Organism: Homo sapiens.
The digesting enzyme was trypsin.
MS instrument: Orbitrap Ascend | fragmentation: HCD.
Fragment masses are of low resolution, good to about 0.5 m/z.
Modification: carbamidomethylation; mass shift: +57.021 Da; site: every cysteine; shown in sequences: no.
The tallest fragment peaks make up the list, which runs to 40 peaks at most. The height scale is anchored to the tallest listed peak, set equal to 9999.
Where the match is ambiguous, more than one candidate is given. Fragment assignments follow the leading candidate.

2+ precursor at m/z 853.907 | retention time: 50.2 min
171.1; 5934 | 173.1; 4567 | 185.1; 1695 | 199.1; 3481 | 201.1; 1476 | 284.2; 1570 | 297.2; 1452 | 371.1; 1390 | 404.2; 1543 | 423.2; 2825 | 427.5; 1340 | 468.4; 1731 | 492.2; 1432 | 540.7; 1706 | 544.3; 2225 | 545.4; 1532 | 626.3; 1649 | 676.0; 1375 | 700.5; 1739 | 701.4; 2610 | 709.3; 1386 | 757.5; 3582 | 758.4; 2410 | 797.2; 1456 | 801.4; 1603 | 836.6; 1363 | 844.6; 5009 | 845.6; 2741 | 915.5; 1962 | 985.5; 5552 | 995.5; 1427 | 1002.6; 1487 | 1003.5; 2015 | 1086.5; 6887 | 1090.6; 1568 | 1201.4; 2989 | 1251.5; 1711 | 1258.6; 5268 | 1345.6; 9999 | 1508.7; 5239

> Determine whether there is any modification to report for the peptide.
Yes, it bears a heavy SILAC label on R15.

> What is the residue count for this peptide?
It has 15 residues.

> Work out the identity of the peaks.
185.1 (y1 +R[Label:13C(6)15N(4)]), 284.2 (y2 +V), 468.4 (y4 +AL), 757.5 (y6 +CE), 985.5 (y8 +MP), 1086.5 (y9 +T), 1201.4 (y10 +D), 1258.6 (y11 +G), 1345.6 (y12 +S), 1508.7 (y13 +Y), 199.1 (b2 +VV), 171.1 (a2), 844.6 (parent-H2O++)

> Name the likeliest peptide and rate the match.
VVYSGDTMPCEALVR[Label:13C(6)15N(4)]
Certainty: 99%